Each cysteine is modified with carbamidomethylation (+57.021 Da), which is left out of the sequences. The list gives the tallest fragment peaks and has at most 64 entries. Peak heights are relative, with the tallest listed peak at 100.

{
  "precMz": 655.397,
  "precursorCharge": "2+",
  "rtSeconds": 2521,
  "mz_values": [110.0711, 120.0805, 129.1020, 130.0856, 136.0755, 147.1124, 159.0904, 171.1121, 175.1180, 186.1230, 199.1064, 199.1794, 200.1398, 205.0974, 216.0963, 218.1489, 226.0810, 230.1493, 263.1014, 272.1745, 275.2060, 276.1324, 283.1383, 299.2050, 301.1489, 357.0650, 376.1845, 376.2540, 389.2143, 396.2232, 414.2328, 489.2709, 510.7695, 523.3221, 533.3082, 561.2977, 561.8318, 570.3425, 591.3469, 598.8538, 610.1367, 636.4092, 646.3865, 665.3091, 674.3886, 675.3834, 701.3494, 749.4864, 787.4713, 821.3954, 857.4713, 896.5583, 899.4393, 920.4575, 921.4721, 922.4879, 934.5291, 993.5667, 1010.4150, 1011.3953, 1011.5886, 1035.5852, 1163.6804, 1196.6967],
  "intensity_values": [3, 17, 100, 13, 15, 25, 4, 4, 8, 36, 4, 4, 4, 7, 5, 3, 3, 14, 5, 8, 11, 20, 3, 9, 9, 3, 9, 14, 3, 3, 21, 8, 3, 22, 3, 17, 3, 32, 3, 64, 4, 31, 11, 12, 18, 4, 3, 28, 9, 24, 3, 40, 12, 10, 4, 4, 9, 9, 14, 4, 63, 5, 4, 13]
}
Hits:
#1 IGKDFILFTKK | 0.99
Molecular formula: C64H104N14O15
Cleavages seen: 10 of 10
Order taken from the database: none
Fragment annotation:
120.0805: Imm-F
129.1020: y1-H2O
130.0856: y1-NH3
147.1124: y1
171.1121: b2
186.1230: internal-GK
230.1493: internal-TK
263.1014: internal-DF
275.2060: y2
299.2050: b3
301.1489: internal-GKD
376.1845: internal-DFI
376.2540: y3
396.2232: b4-H2O
414.2328: b4
489.2709: internal-DFIL
523.3221: y4
533.3082: a5
561.2977: b5
561.8318: y9-NH3 2+
570.3425: y9 2+
598.8538: y10 2+
636.4092: y5
646.3865: precursor-H2O 2+
674.3886: b6
749.4864: y6
787.4713: b7
896.5583: y7
934.5291: b8
993.5667: y8-H2O
1011.5886: y8
1035.5852: b9
1163.6804: b10
1196.6967: y10

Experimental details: Sample source (organism): Homo sapiens. Proteins were digested with trypsin. These are HCD spectra.